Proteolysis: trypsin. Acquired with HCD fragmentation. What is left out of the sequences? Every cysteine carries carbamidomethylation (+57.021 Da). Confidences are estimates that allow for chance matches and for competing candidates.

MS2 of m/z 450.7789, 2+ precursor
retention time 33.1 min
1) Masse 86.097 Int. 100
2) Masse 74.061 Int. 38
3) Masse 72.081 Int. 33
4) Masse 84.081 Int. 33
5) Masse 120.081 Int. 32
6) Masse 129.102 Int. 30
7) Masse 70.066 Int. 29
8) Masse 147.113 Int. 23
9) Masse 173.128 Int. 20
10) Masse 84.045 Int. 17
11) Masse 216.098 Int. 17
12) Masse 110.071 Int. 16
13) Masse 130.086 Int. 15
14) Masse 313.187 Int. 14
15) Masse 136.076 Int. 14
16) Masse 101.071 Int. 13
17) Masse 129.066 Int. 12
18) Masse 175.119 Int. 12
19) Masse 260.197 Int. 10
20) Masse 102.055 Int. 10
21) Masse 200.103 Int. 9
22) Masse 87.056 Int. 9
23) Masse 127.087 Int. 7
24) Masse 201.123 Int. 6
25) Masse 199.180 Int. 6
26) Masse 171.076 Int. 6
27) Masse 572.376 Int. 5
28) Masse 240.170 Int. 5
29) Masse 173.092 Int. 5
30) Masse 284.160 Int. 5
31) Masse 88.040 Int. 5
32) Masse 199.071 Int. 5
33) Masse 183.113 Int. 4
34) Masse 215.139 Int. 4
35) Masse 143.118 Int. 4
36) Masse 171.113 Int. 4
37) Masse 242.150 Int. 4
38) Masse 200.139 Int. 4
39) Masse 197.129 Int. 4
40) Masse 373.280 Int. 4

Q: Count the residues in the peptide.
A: Residues: 8.

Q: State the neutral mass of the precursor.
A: That works out to 899.543 Da: (m/z − 1.00728) × 2.

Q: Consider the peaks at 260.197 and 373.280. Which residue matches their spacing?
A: gap=113.083; residue=leucine or isoleucine (L/I); residue mass=113.084

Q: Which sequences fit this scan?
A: TNLAQLIK
Confidence: 0.99

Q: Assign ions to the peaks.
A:
86.10 → imm L/I
74.06 → a1
84.08 → imm K-NH3
129.10 → y1-H2O
147.11 → y1
84.05 → imm Q-NH3
216.10 → b2
130.09 → y1-NH3
313.19 → internal LAQ
101.07 → imm Q
260.20 → y2
87.06 → imm N
572.38 → y5
199.07 → b2-NH3
373.28 → y3

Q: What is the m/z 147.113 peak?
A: m/z 147.113 represents y1, namely the last residue (K), charge 1+.

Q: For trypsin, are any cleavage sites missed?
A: The peptide contains none.

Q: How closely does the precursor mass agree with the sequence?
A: The calculated m/z equals 450.7793; accordingly, the error equals -0.9 ppm.

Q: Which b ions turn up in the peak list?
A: b2.